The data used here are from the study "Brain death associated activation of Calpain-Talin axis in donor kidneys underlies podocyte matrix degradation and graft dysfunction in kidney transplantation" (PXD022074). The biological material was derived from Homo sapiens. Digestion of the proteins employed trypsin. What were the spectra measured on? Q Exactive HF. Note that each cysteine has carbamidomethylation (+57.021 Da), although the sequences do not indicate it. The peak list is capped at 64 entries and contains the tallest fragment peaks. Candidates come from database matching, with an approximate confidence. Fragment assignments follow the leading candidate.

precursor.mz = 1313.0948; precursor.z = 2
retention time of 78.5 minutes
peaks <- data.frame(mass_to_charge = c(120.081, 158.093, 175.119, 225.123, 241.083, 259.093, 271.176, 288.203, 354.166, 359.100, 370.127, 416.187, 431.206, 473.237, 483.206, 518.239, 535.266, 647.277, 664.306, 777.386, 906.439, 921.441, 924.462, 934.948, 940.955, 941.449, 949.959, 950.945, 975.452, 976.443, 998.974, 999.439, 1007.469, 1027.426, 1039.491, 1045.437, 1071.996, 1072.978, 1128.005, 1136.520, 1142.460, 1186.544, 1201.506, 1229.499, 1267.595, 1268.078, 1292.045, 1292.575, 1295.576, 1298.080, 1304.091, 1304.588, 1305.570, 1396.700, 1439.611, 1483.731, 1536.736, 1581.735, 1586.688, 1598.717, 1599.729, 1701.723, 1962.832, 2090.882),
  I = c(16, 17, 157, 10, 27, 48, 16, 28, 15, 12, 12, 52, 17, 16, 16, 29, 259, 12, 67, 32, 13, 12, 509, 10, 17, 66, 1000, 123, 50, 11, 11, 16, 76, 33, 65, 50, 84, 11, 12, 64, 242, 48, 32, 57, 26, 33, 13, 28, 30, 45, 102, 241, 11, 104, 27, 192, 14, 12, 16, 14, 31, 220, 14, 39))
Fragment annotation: y1 = 175.119 | y2 = 288.203 | y4 = 535.266 | y5 = 664.306 | y6 = 777.386 | y7 = 924.462 | y8 = 1039.491 | y9 = 1186.544 | y11 = 1396.700 | y12 = 1483.731 | y15^2 = 921.441 | y16^2 = 949.959 | y17^2 = 1007.469 | y18^2 = 1071.996 | y19^2 = 1136.520 | b2 = 225.123 | b3 = 354.166 | b4 = 483.206 | b9 = 1027.426 | b10 = 1142.460 | b11 = 1229.499 | b13 = 1439.611 | b14 = 1586.688 | b15 = 1701.723 | b18 = 2090.882 | y1-NH3 = 158.093 | y2-NH3 = 271.176 | y3-NH3 = 431.206 | y4-NH3 = 518.239 | y5-NH3 = 647.277 | y7-H2O = 906.439 | y13-NH3 = 1581.735 | y16-H2O^2 = 940.955 | y16-NH3^2 = 941.449 | y17-NH3^2 = 998.974 | y19-NH3^2 = 1128.005 | a9 = 999.439 | precursor-H2O^2 = 1304.091 | precursor-NH3^2 = 1304.588 | int. EE-H2O = 241.083 | int. EE = 259.093 | int. DGSR = 416.187 | int. PLFD = 473.237 | immonium F = 120.081
Match: (-17.03)-QLEEEDGSRDSPLFDFIESCLR
Confidence: 99%
Next best: none close
Calculated monoisotopic mass: 2624.1701 Da | Precursor error: +1.9 ppm | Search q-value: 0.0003 | Protein match: Coatomer subunit gamma-1 (COPG1, Q9Y678) | Organism: Homo sapiens | Neutral mass: 2624.175 Da | Order taken from the database: Q1-L2, S8-R9, P12-L13, S19-C20